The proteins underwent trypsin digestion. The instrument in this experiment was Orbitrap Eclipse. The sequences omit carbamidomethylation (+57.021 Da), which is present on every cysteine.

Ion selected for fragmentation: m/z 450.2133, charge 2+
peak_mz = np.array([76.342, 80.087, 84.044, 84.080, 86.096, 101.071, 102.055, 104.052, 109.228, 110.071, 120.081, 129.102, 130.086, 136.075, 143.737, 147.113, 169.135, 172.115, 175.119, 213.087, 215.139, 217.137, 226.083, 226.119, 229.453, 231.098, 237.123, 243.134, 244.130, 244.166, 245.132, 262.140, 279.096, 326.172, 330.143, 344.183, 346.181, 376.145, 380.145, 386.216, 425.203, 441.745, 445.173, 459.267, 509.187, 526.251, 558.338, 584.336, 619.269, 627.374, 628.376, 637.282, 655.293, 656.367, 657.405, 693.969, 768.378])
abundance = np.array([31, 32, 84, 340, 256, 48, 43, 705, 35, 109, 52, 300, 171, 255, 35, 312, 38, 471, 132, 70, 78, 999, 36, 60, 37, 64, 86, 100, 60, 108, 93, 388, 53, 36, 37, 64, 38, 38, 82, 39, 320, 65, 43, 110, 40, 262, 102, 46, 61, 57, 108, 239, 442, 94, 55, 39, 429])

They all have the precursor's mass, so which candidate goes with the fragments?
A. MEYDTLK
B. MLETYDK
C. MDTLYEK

Candidate B. Per candidate, the matched b and y ions number 2 for A, 7 for B and 2 for C.

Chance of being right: 99%
Identified fragments: 217.137 is a2, 104.052 is imm M, 655.293 is y5, 768.378 is y6, 262.140 is y2, 84.080 is imm K-NH3, 425.203 is y3, 147.113 is y1, 129.102 is y1-H2O, 526.251 is y4, 86.096 is imm L/I, 136.075 is imm Y, 637.282 is y5-H2O, 130.086 is y1-NH3, 243.134 is int(LE), 245.132 is b2, 84.044 is imm E-H2O, 380.145 is int(TYD), 215.139 is int(LE-CO), 213.087 is int(ET-H2O), 231.098 is int(ET), 344.183 is int(LET), 244.130 is y2-H2O, 279.096 is int(YD), 102.055 is imm E, 509.187 is int(ETYD), 346.181 is a3, 326.172 is int(LET-H2O)